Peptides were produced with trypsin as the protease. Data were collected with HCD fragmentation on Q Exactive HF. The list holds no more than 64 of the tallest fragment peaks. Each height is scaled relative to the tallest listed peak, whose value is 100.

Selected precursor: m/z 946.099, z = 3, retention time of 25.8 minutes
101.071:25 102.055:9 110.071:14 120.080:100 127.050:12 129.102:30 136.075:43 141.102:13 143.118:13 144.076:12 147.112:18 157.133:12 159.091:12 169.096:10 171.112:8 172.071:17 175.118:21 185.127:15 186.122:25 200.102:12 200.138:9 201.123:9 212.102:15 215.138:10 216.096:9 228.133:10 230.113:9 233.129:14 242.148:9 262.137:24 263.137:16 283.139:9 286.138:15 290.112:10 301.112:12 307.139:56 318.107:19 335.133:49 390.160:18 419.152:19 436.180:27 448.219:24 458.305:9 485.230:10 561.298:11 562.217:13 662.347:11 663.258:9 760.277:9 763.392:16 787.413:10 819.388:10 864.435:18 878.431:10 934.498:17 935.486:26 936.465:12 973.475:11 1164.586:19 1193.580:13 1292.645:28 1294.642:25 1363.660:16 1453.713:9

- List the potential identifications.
  [+57.0215]-NYTPYEGDESFLAGATQATTTLWDK
Confidence in the match: 85%
Other possibilities: none of these [15%]

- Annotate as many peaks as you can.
  m/z 101.071: Q immonium
m/z 102.055: E immonium
m/z 120.080: F immonium
m/z 129.102: y1-H2O
m/z 136.075: Y immonium
m/z 144.076: a1
m/z 147.112: y1
m/z 157.133: int LA-CO
m/z 159.091: W immonium
m/z 172.071: b1
m/z 185.127: int LA
m/z 200.102: int QA
m/z 212.102: int TQ-H2O
m/z 215.138: int TL
m/z 216.096: y3-NH3^2
m/z 230.113: int TQ
m/z 242.148: int LAG
m/z 262.137: y2
m/z 307.139: a2
m/z 318.107: b2-NH3
m/z 335.133: b2
m/z 419.152: b3-NH3
m/z 436.180: b3
m/z 448.219: y3
m/z 561.298: y4
m/z 662.347: y5
m/z 763.392: y6
m/z 864.435: y7
m/z 935.486: y8
m/z 1164.586: y10
m/z 1292.645: y12
m/z 1363.660: y13

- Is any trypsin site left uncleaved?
  The peptide contains none.

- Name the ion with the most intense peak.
  The peak at m/z 120.080 is the ion F immonium, which here means the immonium ion of phenylalanine.

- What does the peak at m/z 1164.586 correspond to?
  m/z 1164.586 is y10: the last 10 residues (TQATTTLWDK), charge 1+.